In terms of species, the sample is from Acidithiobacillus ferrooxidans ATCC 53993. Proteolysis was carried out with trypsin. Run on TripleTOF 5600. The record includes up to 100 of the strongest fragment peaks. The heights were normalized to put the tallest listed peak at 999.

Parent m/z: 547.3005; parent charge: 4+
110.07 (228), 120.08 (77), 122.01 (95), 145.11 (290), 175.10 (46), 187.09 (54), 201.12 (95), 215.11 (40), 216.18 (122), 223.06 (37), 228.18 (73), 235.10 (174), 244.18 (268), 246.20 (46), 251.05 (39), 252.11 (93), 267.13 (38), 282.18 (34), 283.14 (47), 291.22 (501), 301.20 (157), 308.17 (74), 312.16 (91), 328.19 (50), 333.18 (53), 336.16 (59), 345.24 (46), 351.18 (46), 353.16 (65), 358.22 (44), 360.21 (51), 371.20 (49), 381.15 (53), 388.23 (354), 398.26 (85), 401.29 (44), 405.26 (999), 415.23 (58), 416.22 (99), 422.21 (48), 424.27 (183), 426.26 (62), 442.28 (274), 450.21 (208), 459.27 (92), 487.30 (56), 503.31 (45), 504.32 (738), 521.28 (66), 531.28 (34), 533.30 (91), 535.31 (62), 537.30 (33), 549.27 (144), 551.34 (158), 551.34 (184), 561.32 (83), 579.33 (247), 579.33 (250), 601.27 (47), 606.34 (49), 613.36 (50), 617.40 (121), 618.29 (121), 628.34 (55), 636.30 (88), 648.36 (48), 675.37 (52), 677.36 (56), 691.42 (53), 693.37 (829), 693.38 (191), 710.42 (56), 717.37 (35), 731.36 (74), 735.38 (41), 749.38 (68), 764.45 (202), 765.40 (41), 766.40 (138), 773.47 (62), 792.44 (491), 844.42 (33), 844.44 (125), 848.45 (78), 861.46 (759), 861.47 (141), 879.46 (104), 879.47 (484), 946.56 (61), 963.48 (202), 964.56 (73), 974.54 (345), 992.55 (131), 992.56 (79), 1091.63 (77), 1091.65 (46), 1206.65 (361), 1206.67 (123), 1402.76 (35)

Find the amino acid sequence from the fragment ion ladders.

With m/z 547.3005 and charge 4+, the precursor has a neutral mass of 2185.173 Da.

y ions, from the C-terminus, starting at water plus a proton (19.018):
y1 291.22: +272.20 = K(+144.10)
y2 405.26: +114.04 = N
y3 504.32: +99.06 = V
y4 617.40: +113.08 = L/I
y5 766.40: +149.00 = C(+45.99)
Subtract the last y ion from the whole peptide (MH+): 1419.78 = an unread stretch

b series, N-terminal residue first, counted from a proton (1.007):
b1 244.18: +243.17 = V with the terminal +144.10
b3 442.28: +198.10 = a gap that could be P + T
b4 579.33: +137.05 = H
b5 693.38: +114.05 = N
b6 792.44: +99.06 = V
b7 879.47: +87.03 = S
b8 992.56: +113.09 = L/I
b9 1091.63: +99.07 = V
b10 1206.65: +115.02 = D

From b 1206.65, y 766.40 and the neutral mass: 214.14 = a gap that could be L/I + T

Combined: [iTRAQ4plex]-V(198.10 Da)HNVSLVD(214.14 Da)C[Methylthio]LVNK[iTRAQ4plex]. These steps give only the mass of each gap. L is written for L/I.

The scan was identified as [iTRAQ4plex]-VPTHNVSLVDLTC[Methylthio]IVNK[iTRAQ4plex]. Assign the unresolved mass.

PT weighs 198.100, for the gap of 198.10.
LT weighs 214.132, for the gap of 214.14.
The peptide's calculated mass is 2185.184 Da.

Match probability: 99%
Peak assignments: 291.22 is y1, 405.26 is y2, 504.32 is y3, 617.40 is y4, 766.40 is y5, 648.36 is y16^3, 244.18 is b1, 442.28 is b3, 579.33 is b4, 693.38 is b5, 792.44 is b6, 879.47 is b7, 992.56 is b8, 1091.63 is b9, 1206.65 is b10, 388.23 is y2-17, 487.30 is y3-17, 749.38 is y5-17, 963.48 is y16-17^2, 424.27 is b3-18, 561.32 is b4-18, 675.37 is b5-18, 861.47 is b7-18, 974.54 is b8-18, 1402.76 is b12-18, 216.18 is a1, 764.45 is a6, 201.12 is int(SL), 336.16 is int(PTH), 450.21 is int(PTHN), 549.27 is int(PTHNV), 636.30 is int(PTHNVS), 110.07 is immonium H